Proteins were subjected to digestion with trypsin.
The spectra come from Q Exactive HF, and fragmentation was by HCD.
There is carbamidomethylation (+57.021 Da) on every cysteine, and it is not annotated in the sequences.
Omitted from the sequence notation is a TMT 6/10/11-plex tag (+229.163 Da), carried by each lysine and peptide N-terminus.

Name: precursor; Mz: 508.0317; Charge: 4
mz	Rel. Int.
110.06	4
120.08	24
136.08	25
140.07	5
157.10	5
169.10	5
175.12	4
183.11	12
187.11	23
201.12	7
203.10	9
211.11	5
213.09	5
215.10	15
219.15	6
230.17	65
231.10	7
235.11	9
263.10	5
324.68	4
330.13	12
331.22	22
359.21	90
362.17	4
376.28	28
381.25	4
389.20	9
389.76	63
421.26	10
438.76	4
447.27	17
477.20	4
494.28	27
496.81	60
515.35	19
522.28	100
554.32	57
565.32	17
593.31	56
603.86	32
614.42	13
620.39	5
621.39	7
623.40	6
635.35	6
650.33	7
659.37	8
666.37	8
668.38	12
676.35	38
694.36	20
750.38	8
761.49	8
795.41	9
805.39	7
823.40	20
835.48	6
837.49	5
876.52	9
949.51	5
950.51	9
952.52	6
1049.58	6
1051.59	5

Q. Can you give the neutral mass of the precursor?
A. 2028.098 Da. Working: subtract the proton mass 1.00728 from the m/z, then multiply by 4.

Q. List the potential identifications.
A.
  EYATEVDVDFVRK	0.99

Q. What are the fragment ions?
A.
mz,ion
120.08,F immonium
136.08,Y immonium
187.11,int. VD-CO
203.10,int. TE-CO
213.09,int. TE-H2O
215.10,int. VD
230.17,whole tag
231.10,int. TE
235.11,int. YA
263.10,int. DF
330.13,int. DVD
331.22,a(1)
359.21,b(1)
362.17,int. VDF
376.28,y(1)
381.25,y(4)-NH3²⁺
389.76,y(4)²⁺
438.76,y(5)-NH3²⁺
447.27,y(5)²⁺
477.20,int. DVDF
494.28,a(2)
496.81,y(6)²⁺
515.35,y(2)-NH3
522.28,b(2)
554.32,y(7)²⁺
565.32,a(3)
593.31,b(3)
603.86,y(8)²⁺
614.42,y(3)-NH3
659.37,y(9)-H2O²⁺
666.37,a(4)
668.38,y(9)²⁺
676.35,b(4)-H2O
694.36,b(4)
761.49,y(4)-NH3
795.41,a(5)
805.39,b(5)-H2O
823.40,b(5)
876.52,y(5)-NH3

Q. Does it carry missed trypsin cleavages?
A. 1, after R12.

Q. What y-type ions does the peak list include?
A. y1, y4, y5, y6, y7, y8 and y9.

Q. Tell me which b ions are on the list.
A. b1, b2, b3, b4 and b5.